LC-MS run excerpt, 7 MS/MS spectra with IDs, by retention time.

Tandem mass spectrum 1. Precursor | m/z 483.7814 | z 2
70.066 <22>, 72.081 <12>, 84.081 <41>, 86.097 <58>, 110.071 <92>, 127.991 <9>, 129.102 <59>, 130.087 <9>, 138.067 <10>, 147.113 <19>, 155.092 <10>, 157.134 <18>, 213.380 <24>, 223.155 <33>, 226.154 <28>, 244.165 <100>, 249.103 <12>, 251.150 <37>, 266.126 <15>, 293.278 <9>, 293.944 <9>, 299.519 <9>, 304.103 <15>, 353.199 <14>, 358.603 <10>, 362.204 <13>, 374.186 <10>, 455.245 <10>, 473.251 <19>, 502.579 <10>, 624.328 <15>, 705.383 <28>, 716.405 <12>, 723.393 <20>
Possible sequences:
  HLMNKVPK [99%]
Elemental formula: C43H75N13O10S
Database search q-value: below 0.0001
Neutral mass: 965.548 Da
Fragment matches:
P immonium: 70.066
V immonium: 72.081
K-17 immonium: 84.081
L/I immonium: 86.097
H immonium: 110.071
y1-18: 129.102
y1-17: 130.087
y1: 147.113
a2: 223.155
y2-18: 226.154
y2: 244.165
b2: 251.150
b6-18^2: 353.199
b6^2: 362.204
internal MNK: 374.186
internal MNKV: 473.251
b5: 624.328
b6-18: 705.383
y6: 716.405
b6: 723.393

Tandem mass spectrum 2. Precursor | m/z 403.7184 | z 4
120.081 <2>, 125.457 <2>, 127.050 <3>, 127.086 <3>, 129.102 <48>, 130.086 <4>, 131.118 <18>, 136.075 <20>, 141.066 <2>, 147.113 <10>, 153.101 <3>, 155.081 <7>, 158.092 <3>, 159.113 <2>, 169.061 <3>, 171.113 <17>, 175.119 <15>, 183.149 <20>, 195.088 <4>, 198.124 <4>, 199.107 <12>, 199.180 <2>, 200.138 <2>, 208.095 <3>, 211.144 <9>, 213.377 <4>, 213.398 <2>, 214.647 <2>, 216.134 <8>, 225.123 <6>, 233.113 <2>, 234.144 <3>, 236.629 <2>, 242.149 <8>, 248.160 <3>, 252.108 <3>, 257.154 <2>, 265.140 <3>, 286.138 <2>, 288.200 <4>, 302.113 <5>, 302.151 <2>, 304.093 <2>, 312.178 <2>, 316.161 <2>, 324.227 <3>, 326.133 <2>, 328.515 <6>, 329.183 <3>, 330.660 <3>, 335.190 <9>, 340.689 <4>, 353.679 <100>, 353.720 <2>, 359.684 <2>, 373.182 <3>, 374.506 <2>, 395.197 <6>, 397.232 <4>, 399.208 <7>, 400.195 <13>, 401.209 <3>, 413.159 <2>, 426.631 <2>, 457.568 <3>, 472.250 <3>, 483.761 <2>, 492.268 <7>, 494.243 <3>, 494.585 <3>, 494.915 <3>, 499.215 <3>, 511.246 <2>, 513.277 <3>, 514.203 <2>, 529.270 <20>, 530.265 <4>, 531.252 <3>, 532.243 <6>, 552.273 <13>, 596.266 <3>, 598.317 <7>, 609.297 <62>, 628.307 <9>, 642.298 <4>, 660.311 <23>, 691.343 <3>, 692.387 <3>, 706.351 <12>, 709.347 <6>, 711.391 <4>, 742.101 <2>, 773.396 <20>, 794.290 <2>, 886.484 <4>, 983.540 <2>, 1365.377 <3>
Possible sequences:
  LQGDSKPILMGHSTK [99%]
Elemental formula: C69H118N20O22S
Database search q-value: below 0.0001
Neutral mass: 1610.844 Da
Fragment matches:
y1-18: 129.102
y1-17: 130.086
y1: 147.113
b2-17: 225.123
y4^2: 236.629
b2: 242.149
y2: 248.160
y5^2: 265.140
internal LMG: 302.151
internal PIL: 324.227
y9^3: 328.515
y6^2: 330.660
y3: 335.190
internal MGHS: 413.159
y13^3: 457.568
y4: 472.250
y9-17^2: 483.761
y9^2: 492.268
y5: 529.270
y6-18: 642.298
y6: 660.311
b7-17: 709.347
y7: 773.396
y8: 886.484
y9: 983.540

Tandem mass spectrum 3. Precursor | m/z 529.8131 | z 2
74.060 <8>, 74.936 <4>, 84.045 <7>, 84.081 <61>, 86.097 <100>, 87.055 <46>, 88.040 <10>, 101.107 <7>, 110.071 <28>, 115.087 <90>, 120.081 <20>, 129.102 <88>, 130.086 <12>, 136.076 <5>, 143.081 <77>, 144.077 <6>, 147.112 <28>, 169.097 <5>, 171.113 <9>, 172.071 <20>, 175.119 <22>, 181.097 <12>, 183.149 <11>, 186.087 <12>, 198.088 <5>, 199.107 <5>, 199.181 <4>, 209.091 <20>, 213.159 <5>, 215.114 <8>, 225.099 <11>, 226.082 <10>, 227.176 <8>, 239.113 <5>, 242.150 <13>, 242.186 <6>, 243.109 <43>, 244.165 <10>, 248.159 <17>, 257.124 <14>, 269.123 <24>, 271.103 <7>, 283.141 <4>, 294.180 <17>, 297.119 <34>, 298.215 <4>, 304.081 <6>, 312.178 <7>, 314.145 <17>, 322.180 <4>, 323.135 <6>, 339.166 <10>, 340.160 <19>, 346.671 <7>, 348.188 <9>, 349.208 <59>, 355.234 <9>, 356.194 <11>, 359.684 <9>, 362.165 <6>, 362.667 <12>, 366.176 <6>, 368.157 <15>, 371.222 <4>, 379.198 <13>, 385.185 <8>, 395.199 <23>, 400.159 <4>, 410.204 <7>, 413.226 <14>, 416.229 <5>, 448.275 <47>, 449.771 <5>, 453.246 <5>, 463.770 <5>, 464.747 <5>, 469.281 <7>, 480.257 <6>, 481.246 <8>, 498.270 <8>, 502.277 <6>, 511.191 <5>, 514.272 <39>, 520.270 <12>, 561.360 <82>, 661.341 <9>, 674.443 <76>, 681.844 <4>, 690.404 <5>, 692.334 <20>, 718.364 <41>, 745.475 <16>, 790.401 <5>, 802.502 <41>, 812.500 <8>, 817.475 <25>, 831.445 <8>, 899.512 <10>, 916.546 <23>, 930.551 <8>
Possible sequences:
  AANGAIIVTTK [99%]
Elemental formula: C46H83N13O15
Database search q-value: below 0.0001
Neutral mass: 1057.612 Da
Fragment matches:
T immonium: 74.060
K-17 immonium: 84.081
L/I immonium: 86.097
N immonium: 87.055
K immonium: 101.107
a2: 115.087
y1-18: 129.102
y1-17: 130.086
b2: 143.081
internal NG-28: 144.077
y1: 147.112
internal NG: 172.071
internal AN: 186.087
internal II-28: 199.181
internal IV: 213.159
internal II: 227.176
b3-18: 239.113
internal GAI: 242.150
internal ANG: 243.109
y2: 248.159
b3: 257.124
b4-17: 297.119
internal AII: 298.215
b4: 314.145
y3: 349.208
internal GAII: 355.234
internal NGAI: 356.194
b5-17: 368.157
b5: 385.185
y4: 448.275
y9-18^2: 449.771
b6-18: 480.257
b6: 498.270
y5: 561.360
y6: 674.443
y7: 745.475
y8: 802.502
y9-17: 899.512
y9: 916.546

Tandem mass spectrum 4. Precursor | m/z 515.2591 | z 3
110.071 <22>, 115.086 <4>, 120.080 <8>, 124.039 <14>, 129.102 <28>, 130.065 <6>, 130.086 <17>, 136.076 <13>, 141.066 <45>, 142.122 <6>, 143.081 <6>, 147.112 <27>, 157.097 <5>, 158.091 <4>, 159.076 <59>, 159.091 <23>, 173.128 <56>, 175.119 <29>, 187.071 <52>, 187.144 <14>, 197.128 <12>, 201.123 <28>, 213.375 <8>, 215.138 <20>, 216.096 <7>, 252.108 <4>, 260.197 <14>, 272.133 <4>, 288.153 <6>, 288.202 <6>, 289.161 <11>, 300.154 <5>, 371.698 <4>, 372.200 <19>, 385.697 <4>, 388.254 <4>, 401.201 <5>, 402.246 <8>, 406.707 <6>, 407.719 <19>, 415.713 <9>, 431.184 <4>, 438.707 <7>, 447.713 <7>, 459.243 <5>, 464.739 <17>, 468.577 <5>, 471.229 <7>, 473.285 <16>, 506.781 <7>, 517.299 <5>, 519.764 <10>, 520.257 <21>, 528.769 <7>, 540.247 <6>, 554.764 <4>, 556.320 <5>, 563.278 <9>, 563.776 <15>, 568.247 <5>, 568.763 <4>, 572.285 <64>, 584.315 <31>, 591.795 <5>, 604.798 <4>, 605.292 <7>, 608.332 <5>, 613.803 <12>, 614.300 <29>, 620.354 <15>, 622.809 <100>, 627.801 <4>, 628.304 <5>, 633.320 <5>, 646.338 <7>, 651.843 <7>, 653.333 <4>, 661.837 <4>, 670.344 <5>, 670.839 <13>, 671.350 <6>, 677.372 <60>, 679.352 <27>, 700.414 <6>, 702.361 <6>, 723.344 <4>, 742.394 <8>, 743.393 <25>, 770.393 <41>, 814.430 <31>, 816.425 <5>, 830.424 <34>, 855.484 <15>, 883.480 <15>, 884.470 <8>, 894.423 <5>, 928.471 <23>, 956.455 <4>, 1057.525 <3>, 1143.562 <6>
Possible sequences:
  GEITSQNHGFAINR [99%]
Elemental formula: C65H102N22O22
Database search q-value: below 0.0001
Neutral mass: 1542.755 Da
Fragment matches:
H immonium: 110.071
F immonium: 120.080
y1-17: 158.091
a2: 159.076
y1: 175.119
b2: 187.071
internal IT-28: 187.144
internal IT-18: 197.128
internal IT: 215.138
internal SQ: 216.096
internal NH: 252.108
y2-17: 272.133
y2: 289.161
b3: 300.154
b4: 401.201
y3: 402.246
y7^2: 407.719
y8^2: 464.739
y4: 473.285
y9-17^2: 520.257
y9^2: 528.769
y10-18^2: 563.278
y10-17^2: 563.776
y10^2: 572.285
y11-18^2: 613.803
y11-17^2: 614.300
y5: 620.354
y11^2: 622.809
b12^2: 628.304
y12-18^2: 670.344
y12-17^2: 670.839
y6: 677.372
y12^2: 679.352
y7: 814.430
y8: 928.471
y10: 1143.562

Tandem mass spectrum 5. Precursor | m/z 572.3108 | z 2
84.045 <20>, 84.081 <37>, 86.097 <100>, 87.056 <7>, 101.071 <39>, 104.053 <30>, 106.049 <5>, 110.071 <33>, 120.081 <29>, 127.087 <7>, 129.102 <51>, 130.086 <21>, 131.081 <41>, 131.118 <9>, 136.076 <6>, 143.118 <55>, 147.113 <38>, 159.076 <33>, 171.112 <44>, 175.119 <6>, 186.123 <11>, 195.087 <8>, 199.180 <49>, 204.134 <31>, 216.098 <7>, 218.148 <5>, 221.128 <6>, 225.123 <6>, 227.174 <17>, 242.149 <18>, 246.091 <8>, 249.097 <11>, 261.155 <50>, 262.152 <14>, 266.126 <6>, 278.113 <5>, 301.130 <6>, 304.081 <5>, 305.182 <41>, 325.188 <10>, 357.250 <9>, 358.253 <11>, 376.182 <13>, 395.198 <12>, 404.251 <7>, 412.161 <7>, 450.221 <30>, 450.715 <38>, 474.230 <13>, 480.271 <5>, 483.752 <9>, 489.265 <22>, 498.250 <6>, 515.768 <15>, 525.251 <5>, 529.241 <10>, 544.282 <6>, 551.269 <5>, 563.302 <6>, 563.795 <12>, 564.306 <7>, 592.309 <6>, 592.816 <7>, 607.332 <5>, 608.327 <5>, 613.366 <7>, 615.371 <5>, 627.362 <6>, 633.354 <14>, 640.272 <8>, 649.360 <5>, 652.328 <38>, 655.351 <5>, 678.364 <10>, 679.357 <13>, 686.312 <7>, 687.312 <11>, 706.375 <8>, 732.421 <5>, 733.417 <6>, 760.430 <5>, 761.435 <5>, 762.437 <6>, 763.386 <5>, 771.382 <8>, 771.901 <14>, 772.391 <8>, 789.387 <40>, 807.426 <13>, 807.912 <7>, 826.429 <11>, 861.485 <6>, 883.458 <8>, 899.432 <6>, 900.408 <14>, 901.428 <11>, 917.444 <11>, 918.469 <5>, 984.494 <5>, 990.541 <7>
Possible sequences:
  LLQHYLDGGK [99%]
Elemental formula: C52H82N14O15
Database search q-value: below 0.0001
Neutral mass: 1142.607 Da
Fragment matches:
Q-17 immonium: 84.045
K-17 immonium: 84.081
L/I immonium: 86.097
Q immonium: 101.071
H immonium: 110.071
y1-18: 129.102
y1-17: 130.086
Y immonium: 136.076
y1: 147.113
y2-18: 186.123
a2: 199.180
y2: 204.134
b2: 227.174
internal LQ: 242.149
y3: 261.155
internal QH: 266.126
internal HY: 301.130
y4: 376.182
y7^2: 395.198
y8-18^2: 450.221
y8-17^2: 450.715
y5: 489.265
y9^2: 515.768
internal HYLD: 529.241
prec-18^2: 563.302
prec-17^2: 563.795
a5: 627.362
y6: 652.328
b5: 655.351
y7-18: 771.382
y7: 789.387
b7: 883.458
y8-18: 899.432
y8: 917.444

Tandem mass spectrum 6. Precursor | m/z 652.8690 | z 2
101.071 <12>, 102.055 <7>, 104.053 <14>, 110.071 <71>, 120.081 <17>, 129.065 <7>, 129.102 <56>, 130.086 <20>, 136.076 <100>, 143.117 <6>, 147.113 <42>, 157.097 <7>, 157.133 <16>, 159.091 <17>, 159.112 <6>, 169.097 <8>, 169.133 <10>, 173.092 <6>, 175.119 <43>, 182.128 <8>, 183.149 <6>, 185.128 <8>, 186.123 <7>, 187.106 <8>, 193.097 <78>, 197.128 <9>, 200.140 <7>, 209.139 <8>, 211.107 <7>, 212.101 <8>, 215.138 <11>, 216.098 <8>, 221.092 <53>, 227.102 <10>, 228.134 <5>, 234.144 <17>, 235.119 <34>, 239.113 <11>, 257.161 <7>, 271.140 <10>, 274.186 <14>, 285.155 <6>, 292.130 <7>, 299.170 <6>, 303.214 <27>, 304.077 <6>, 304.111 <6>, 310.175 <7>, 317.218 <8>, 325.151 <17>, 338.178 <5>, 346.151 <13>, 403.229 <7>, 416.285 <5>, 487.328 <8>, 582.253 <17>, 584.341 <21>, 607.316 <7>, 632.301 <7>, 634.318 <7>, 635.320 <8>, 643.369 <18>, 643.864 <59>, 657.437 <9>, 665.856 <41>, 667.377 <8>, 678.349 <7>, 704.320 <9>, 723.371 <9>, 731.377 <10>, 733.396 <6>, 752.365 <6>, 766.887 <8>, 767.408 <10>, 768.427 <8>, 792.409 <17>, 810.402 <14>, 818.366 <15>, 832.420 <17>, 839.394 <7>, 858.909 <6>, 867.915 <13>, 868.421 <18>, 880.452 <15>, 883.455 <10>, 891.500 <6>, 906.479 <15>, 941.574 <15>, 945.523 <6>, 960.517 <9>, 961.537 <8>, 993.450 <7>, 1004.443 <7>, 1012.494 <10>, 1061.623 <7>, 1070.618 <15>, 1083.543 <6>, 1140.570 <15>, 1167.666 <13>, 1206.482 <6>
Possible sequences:
  HPEGNIAVGLGLK [99%]
Elemental formula: C58H97N17O17
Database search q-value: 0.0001
Neutral mass: 1303.723 Da
Fragment matches:
E immonium: 102.055
H immonium: 110.071
y1-18: 129.102
y1-17: 130.086
y1: 147.113
internal AVG: 228.134
b2: 235.119
internal GNI: 285.155
internal NIA: 299.170
y3: 317.218
b3-18: 346.151
y5: 487.328
y12^2: 584.341
prec-18^2: 643.864
y7: 657.437
y10: 941.574
y11: 1070.618
y12: 1167.666

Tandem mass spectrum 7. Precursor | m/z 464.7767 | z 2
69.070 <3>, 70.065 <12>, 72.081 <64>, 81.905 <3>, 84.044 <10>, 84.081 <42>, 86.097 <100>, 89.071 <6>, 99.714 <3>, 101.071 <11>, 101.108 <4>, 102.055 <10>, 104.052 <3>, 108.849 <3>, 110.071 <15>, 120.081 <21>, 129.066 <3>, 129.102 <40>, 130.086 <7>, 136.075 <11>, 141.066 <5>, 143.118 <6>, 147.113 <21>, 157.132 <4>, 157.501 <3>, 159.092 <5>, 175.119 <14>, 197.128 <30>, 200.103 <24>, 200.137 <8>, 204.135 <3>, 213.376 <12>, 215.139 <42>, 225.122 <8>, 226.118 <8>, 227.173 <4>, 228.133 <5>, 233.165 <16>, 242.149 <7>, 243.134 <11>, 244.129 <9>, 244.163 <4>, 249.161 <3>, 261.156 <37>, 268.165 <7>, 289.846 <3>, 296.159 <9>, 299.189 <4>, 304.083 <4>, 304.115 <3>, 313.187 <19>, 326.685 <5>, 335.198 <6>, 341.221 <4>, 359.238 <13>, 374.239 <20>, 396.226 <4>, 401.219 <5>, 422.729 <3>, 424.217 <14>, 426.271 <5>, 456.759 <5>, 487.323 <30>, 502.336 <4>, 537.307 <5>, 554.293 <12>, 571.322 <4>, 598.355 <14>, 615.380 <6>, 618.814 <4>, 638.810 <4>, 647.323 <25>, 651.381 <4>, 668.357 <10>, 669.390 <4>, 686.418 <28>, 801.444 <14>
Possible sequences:
  ELAQLLNK [99%]
Elemental formula: C41H73N11O13
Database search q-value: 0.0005
Neutral mass: 927.539 Da
Fragment matches:
E-18 immonium: 84.044
K-17 immonium: 84.081
L/I immonium: 86.097
Q immonium: 101.071
K immonium: 101.108
a1: 102.055
y1-18: 129.102
y1-17: 130.086
y1: 147.113
internal AQ: 200.103
internal LN-28: 200.137
a2: 215.139
b2-18: 225.122
internal LL: 227.173
internal LN: 228.133
internal QL: 242.149
b2: 243.134
y2-17: 244.129
y4^2: 244.163
y2: 261.156
b3-18: 296.159
internal LAQ: 313.187
y6-17^2: 335.198
y3: 374.239
b4-18: 424.217
internal LAQL: 426.271
y4: 487.323
b5-18: 537.307
y5-17: 598.355
y5: 615.380
y6-17: 669.390
y6: 686.418

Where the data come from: This one is from Maribacter sp. MAR_2009_72. Recorded for this sample: strain: MAR_2009_72 (DSM 29384); material: cells; medium: HaHa_100V with 0.3 g/L casamino acids; treatment: galactose; dose: 2 g/L; time: harvest at OD600 0.25. Digestion protease: trypsin. Fragmentation by HCD; spectra measured on Q Exactive HF.